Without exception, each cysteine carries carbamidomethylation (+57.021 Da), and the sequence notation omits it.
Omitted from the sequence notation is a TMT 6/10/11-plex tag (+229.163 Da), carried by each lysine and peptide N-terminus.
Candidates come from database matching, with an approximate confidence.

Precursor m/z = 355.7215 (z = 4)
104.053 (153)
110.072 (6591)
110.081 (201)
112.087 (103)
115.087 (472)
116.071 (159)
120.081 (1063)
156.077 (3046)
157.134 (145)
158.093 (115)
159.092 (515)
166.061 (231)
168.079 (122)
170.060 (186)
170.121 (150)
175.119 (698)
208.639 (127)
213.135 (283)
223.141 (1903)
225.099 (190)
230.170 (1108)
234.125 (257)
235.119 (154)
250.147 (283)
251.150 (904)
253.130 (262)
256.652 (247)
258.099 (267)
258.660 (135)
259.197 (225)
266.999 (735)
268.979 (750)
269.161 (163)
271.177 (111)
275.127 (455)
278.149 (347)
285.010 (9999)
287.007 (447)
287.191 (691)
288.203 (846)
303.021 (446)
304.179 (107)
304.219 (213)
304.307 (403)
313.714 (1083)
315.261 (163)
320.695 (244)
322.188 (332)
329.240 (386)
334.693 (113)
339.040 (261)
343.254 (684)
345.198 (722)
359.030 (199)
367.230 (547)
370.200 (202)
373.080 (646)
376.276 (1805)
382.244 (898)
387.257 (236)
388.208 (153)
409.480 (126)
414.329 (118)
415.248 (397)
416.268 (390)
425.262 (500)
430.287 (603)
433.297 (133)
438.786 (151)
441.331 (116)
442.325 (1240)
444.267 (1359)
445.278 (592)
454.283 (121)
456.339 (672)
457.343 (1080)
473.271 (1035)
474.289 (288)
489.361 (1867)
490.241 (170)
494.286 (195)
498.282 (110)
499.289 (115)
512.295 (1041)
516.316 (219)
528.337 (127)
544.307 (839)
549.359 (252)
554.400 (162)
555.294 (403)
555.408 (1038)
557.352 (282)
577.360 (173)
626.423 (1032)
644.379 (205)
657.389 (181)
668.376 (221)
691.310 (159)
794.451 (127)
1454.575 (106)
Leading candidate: GWALHHLK
Confidence: secure
Other contenders: nothing close
Molecular formula: C62[13C]8H108N16[15N]2O13 | Monoisotopic mass: 1418.8552 Da | Share of listed intensity explained: 31% | Cleavages seen: 7 of 7 | Taxon: Rattus norvegicus | Neutral mass: 1418.857 Da | Stretches of unproven order: none
Fragment matches: {"110.072": "H immonium", "159.092": "W immonium", "230.170": "cleaved tag", "259.197": "a1", "287.191": "b1", "313.714": "y3²⁺", "322.188": "internal-ALH", "376.276": "y1", "382.244": "y4²⁺", "388.208": "internal-LHH", "438.786": "y5²⁺", "445.278": "a2", "473.271": "b2", "489.361": "y2", "516.316": "a3", "544.307": "b3", "626.423": "y3", "657.389": "b4", "794.451": "b5"}

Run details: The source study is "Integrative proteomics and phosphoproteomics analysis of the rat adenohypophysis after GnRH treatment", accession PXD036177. The biological material was derived from Rattus norvegicus. Proteolysis: trypsin. Precursors were fragmented using HCD; instrument: Q Exactive HF.